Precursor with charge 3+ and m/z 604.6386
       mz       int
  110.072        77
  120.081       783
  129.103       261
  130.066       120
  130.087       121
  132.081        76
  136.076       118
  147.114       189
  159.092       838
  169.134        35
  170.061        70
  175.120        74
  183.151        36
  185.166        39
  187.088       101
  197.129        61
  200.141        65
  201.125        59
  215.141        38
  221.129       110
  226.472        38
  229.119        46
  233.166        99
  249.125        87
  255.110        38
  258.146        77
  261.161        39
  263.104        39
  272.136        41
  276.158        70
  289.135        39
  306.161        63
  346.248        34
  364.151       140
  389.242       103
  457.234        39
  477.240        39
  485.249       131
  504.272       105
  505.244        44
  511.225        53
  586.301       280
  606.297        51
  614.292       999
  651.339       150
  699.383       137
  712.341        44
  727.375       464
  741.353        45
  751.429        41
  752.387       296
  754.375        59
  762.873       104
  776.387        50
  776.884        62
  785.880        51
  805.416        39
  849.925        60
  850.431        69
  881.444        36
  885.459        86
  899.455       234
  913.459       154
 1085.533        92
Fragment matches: 120.081: Imm-F; 129.103: y_1-H2O; 130.087: y_1-NH3; 147.114: y_1; 159.092: Imm-W; 201.125: internal DL-CO; 221.129: internal FT-CO; 229.119: internal DL; 249.125: internal FT; 255.110: b_2-NH3; 258.146: y_2-H2O; 263.104: internal FD; 272.136: b_2; 276.158: y_2; 364.151: internal TFD; 389.242: y_3; 457.234: b_7^2; 477.240: internal TFDL; 485.249: b_4; 504.272: y_4; 511.225: internal FTFD; 586.301: a_5; 614.292: b_5; 651.339: y_5; 699.383: a_6; 712.341: b_11^2; 727.375: b_6; 752.387: y_6; 881.444: y_7-H2O; 885.459: a_7; 899.455: y_7; 913.459: b_7; 1085.533: y_8
Leading candidate: N[+0.9840]RVNEIWFTFDLEK - almost certain
Mods: deamidation on N1
Molecular formula: C84H122N20O25
Theoretical neutral mass: 1810.8890 Da
Precursor error: +2.7 ppm
Backbone bonds with an ion: 11 of 13
Neutral mass: 1810.894 Da

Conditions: Proteins were proteolysed with trypsin. MS2 fragmentation method: HCD.